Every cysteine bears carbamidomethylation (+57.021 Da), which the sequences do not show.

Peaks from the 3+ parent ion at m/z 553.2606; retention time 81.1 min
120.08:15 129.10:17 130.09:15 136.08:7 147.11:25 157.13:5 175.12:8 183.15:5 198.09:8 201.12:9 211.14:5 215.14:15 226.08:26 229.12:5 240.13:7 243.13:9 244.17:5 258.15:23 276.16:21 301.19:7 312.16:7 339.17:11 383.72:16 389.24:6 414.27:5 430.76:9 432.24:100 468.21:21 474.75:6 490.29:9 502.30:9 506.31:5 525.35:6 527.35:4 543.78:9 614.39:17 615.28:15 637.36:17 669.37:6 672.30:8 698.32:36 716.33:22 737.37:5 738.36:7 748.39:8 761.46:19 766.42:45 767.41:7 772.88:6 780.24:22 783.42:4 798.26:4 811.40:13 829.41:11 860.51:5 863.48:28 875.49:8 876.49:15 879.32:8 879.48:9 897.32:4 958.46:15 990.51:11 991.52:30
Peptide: EDGHEDDVFSLIGPK - 0.99
Modified residues: none
Formula: C72H108N18O27
Precursor error: -1.9 ppm
Observed mass: 1656.760 Da
Annotated peaks:
147.11	y1
244.17	y2
301.19	y3
414.27	y4
527.35	y5
614.39	y6
761.46	y7
798.26	b7
897.32	b8
129.10	y1-18
130.09	y1-17
780.24	b7-18
879.32	b8-18
120.08	imm F

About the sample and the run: The sample analysed here came from Moorella thermoacetica ATCC 39073. Experimental condition: strain: ATCC 39073. The proteins underwent trypsin digestion. Spectra were acquired by HCD fragmentation; the instrument was Orbitrap Fusion Lumos.